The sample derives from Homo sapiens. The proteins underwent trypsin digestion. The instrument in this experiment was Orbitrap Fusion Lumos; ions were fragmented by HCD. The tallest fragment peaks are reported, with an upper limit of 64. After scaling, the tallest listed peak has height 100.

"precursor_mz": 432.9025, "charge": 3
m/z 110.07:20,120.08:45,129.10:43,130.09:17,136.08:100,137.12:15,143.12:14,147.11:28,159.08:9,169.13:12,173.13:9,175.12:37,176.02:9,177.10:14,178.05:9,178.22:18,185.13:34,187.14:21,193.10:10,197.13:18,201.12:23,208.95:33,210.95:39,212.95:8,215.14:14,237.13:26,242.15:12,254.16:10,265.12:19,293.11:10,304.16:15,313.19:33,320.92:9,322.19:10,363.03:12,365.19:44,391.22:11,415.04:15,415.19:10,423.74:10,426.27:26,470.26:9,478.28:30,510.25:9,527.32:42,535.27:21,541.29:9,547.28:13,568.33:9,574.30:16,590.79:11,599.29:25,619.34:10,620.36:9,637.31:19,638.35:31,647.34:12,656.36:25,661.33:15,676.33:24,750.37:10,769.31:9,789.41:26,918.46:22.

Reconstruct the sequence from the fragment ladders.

In neutral form, the 3+ precursor at m/z 432.9025 has a mass of 1295.686 Da.

Take water plus a proton (19.018) as the start and read the y series from the C-terminus:
y1 185.13: +166.11 = R(+10.01)
y2 313.19: +128.06 = Q
y3 426.27: +113.08 = L/I
y4 527.32: +101.05 = T
y5 656.36: +129.04 = E
Mass difference, last y ion to MH+: 640.33 = a stretch of undetermined residues

b fragments, read from the N-terminus, starting with one proton (1.007):
b? 365.19: +364.18 = a stretch of undetermined residues
b? 478.28: +113.09 = L/I

Across the two ladders, b 478.28 to the complement of y 656.36: 163.06 = Y

What the steps support is [364.18 Da]LYETLQR(+10); they leave the rest open. L is written for L/I.

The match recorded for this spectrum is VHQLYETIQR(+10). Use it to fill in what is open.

- VHQ: calculated 364.186, observed 364.18
Calculated mass 1295.686 Da; observed 1295.686 Da.

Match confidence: 99%
What each peak is: 110.07 is immonium H | 136.08 is immonium Y | 185.13 is y1+ | 313.19 is y2+ | 365.19 is b3+ | 426.27 is y3+ | 478.28 is b4+ | 527.32 is y4+ | 638.35 is y5-H2O+ | 656.36 is y5+